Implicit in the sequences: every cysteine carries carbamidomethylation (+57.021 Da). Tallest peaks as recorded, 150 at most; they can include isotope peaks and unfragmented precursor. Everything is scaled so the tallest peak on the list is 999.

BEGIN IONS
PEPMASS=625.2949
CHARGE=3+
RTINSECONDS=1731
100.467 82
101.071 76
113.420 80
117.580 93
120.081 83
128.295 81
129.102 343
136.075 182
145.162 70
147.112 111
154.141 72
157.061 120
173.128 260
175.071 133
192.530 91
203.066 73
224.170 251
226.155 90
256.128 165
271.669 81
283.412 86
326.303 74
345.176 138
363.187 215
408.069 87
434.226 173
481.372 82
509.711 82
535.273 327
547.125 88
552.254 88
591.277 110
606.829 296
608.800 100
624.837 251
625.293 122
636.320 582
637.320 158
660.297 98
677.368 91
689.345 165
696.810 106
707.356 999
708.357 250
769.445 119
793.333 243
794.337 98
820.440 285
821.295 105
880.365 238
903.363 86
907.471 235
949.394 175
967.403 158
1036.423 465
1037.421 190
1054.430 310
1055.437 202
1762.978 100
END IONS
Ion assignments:
147.112  y1
363.187  y3
434.226  y4
535.273  y5
636.320  y6
707.356  y7
820.440  y8
907.471  y9
226.155  b2
591.277  b5
793.333  b7
880.365  b8
967.403  b9
1054.430  b10
129.102  y1-H2O
345.176  y3-H2O
689.345  y7-H2O
660.297  b6-H2O
949.394  b9-H2O
1036.423  b10-H2O
625.293  precursor+++
157.061  SS-H2O internal
175.071  SS internal
203.066  DS internal
136.075  imm(Y)
637.320  y6 M+1
708.357  y7 M+1
794.337  b7 M+1
1037.421  b10-H2O M+1
1055.437  b10 M+1
Matches: {"KPSYDSDSSSLATTASEK": 0.99}
Calculated monoisotopic mass: 1872.8589 Da; Precursor error: +2.1 ppm; Intensity explained: 68%; Bonds covered: 12 of 17; Observed mass: 1872.863 Da; Residues whose order the peaks leave open: K1-P2, S3-D5, S6-D7, S16-E17

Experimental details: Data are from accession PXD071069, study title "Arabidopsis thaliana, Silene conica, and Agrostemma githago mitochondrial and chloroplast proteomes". The sample: organism: Arabidopsis thaliana; strain: Col-0; material: purified chloroplasts from rosette leaves; time: about 9 weeks after sowing; medium: potting mix, short day (10 h light); extract: PreOmics iST lysis, S-trap tryptic digest. The proteins were cleaved with trypsin. Data were collected with HCD fragmentation on Q Exactive HF.